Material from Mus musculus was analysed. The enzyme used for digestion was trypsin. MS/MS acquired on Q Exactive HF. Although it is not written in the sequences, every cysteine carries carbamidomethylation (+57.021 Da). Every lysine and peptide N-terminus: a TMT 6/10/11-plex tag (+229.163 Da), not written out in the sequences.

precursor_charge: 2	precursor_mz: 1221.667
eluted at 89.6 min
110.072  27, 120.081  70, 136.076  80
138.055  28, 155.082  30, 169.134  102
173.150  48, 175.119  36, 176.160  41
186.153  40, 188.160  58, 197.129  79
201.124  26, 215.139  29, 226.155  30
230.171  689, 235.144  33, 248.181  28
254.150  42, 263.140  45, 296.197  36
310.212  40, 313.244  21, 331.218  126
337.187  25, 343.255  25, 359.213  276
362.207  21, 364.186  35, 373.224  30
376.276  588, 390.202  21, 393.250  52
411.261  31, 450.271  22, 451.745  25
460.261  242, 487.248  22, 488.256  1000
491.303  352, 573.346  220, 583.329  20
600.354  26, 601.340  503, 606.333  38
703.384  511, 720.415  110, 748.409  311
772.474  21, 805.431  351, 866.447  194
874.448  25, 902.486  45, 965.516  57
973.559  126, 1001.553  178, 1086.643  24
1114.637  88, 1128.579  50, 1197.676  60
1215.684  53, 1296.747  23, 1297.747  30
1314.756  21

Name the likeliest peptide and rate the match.
EEIFGPVLTVYVYPDDK
Chance of being right: 99%

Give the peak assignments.
y1 376.276
y2 491.303
y3 606.333
y4 703.384
y5 866.447
y6 965.516
y7 1128.579
b1 359.213
b2 488.256
b3 601.340
b4 748.409
b5 805.431
b6 902.486
b7 1001.553
b8 1114.637
b9 1215.684
b10 1314.756
b3-H2O 583.329
b9-H2O 1197.676
b10-H2O 1296.747
a1 331.218
a2 460.261
a3 573.346
a4 720.415
a7 973.559
a8 1086.643
internal-GP 155.082
internal-PV-CO 169.134
internal-PV 197.129
internal-TV 201.124
internal-LT 215.139
internal-VY-CO 235.144
internal-GPV 254.150
internal-VY 263.140
internal-PVL 310.212
internal-VYV 362.207
internal-TVY 364.186
internal-EIF 390.202
internal-PVLT 411.261
imm F 120.081
imm Y 136.076
whole tag 230.171
b10-H2O isotope 1297.747